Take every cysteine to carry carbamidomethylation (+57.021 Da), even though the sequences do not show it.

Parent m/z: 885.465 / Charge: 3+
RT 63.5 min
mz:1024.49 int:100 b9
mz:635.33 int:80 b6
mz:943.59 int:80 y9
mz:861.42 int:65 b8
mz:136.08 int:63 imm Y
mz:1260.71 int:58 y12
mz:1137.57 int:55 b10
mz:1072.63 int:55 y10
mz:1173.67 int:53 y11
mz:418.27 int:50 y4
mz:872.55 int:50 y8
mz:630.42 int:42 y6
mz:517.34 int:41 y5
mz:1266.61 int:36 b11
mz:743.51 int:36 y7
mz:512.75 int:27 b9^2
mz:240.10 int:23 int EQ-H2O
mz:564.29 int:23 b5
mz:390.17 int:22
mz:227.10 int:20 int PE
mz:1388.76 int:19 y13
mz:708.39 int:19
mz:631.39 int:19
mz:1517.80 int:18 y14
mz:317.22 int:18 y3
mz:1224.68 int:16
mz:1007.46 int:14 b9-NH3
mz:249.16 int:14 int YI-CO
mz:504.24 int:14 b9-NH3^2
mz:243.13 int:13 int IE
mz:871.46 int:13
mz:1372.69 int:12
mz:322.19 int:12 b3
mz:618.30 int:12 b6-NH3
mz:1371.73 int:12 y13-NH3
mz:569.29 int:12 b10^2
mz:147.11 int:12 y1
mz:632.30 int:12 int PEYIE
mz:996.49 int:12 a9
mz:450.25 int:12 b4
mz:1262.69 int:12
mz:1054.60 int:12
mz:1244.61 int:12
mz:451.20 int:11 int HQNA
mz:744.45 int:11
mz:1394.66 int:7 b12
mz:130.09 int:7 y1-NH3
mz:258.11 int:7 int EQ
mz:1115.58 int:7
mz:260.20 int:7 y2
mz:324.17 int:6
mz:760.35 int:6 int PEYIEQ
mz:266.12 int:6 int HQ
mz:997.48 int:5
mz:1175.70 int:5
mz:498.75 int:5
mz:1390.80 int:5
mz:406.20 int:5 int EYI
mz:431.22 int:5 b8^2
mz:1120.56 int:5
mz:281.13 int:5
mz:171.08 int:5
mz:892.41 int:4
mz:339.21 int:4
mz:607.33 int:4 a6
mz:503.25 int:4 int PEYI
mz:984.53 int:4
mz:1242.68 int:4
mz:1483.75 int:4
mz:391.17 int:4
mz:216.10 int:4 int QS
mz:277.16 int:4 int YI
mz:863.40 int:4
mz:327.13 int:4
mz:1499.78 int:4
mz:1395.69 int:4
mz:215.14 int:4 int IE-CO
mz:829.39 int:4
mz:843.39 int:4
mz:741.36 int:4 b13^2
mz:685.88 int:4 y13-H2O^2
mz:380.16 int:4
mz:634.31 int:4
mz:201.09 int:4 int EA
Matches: {"AIHQNAPEYIEQSTEAEILVTGIK": "99%"}
Modified residues: none | From protein: ATP synthase subunit beta (atpD, Q57B88) | Residues: 158-181 | Taxon: Brucella abortus | Order not fixed by the main ion series: A1-H3, P7-E8

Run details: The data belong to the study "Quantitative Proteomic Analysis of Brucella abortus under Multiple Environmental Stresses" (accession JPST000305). Sample origin: Brucella abortus. Sample conditions: strain: 104-M; material: cells. Cleavage enzyme: trypsin. The mass spectrometer used for acquisition was Q Exactive.